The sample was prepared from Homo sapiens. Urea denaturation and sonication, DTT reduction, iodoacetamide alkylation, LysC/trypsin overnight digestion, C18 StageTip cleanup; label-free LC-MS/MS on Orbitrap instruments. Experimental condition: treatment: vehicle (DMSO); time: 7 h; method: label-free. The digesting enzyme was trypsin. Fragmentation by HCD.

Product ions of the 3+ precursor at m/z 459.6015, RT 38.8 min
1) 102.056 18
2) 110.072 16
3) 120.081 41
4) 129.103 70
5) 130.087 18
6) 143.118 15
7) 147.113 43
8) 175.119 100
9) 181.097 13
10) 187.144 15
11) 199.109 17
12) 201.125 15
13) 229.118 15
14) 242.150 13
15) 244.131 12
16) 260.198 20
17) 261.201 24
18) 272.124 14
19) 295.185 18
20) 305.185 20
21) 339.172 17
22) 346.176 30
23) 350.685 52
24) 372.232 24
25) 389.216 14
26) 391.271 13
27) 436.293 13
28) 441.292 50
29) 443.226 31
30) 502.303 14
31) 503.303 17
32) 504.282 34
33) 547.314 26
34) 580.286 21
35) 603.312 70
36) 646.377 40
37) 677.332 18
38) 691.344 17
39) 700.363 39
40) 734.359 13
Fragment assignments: 175.12 is y1, 603.31 is y5, 700.36 is y6, 350.69 is y6^2, 504.28 is y9^2, 242.15 is b2, 436.29 is internal KPPL, 502.30 is internal PPLPP, 102.06 is imm(E)
Top candidate: IQKPPLPPTTER
Match probability: 0.90
PTMs: none
Monoisotopic mass: 1375.7823 Da
Error: +0.2 ppm
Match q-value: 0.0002
Order not fixed by the main ion series: I1-Q2, P4-L6, P8-E11